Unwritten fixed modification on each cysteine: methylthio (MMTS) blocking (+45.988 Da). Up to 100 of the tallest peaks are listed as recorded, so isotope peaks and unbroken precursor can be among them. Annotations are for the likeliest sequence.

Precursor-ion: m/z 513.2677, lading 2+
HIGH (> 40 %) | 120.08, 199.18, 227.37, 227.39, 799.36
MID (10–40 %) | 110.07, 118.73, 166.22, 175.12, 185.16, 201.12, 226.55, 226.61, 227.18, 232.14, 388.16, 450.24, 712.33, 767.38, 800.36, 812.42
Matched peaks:
175.12: y1 +R
450.24: y4 +GAF
712.33: y6 +CL
799.36: y7 +S
227.18: b2 +LI
199.18: a2
201.12: IS internal
120.08: immonium F
800.36: y7 iso1
Peptide: LISCLGAFR
P(correct): 0.99
Also possible: none in contention
Calculated monoisotopic mass: 1024.5198 Da
Precursor error: +1.0 ppm
Intensity explained: 56%
Cleavages seen: 4 of 8
Organism: Homo sapiens
Precursor neutral mass: 1024.521 Da

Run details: Sample source (organism): Homo sapiens. Conditions of this sample: strain: HEK293T; material: whole-cell lysate; extract: none (whole-cell digest); pool: Control-PEROXO and HA-PEROXO cells combined, high pH fractionated. Cleaved with trypsin. The instrument in this experiment was Q Exactive HF-X.